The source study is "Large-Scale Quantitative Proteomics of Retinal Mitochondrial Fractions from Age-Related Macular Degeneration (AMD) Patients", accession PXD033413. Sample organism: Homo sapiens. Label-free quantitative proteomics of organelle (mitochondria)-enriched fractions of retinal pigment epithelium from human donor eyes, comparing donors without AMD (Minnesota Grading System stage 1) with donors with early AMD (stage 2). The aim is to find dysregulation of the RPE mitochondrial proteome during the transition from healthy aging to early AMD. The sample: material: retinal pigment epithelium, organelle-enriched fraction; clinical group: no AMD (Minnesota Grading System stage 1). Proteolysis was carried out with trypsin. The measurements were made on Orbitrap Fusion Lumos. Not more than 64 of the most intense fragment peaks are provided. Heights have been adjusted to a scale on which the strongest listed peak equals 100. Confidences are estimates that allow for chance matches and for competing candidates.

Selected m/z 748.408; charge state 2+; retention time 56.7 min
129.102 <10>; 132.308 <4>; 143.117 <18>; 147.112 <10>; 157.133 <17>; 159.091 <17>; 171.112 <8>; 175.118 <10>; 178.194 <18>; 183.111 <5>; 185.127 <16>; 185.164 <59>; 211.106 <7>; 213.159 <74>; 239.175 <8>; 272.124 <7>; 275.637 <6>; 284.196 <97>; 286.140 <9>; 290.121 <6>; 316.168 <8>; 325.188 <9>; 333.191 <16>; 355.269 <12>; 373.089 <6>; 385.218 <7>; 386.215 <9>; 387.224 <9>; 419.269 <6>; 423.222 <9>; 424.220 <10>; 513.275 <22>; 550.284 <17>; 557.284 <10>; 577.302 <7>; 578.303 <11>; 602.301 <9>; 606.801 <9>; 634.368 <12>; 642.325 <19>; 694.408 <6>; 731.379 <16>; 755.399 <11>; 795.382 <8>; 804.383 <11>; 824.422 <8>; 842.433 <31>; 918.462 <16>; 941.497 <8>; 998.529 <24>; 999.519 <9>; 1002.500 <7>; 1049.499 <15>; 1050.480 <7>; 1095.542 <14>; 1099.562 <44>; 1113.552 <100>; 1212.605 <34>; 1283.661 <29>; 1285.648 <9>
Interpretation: VLAVN(+0.98)GVSLEGATHK
Confidence: secure, 99%
Modified residues: deamidation on N5 | Monoisotopic mass: 1494.8042 Da | Bonds covered: 11 of 14 | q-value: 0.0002 | Residues the ladder does not order: V1-L2, G11-A12, T13-H14
Fragment ions:
m/z 129.102: y1-H2O
m/z 143.117: int AV-CO
m/z 147.112: y1
m/z 157.133: int LA-CO
m/z 171.112: int AV
m/z 185.127: int LA
m/z 185.164: a2
m/z 213.159: b2
m/z 272.124: int VN(+0.98)G
m/z 284.196: b3
m/z 286.140: int AVN(+0.98)
m/z 385.218: y3
m/z 513.275: y5
m/z 557.284: y11^2+
m/z 642.325: y6
m/z 755.399: y7
m/z 824.422: y8-H2O
m/z 842.433: y8
m/z 941.497: y9
m/z 998.529: y10
m/z 1095.542: y11-H2O
m/z 1113.552: y11
m/z 1212.605: y12
m/z 1283.661: y13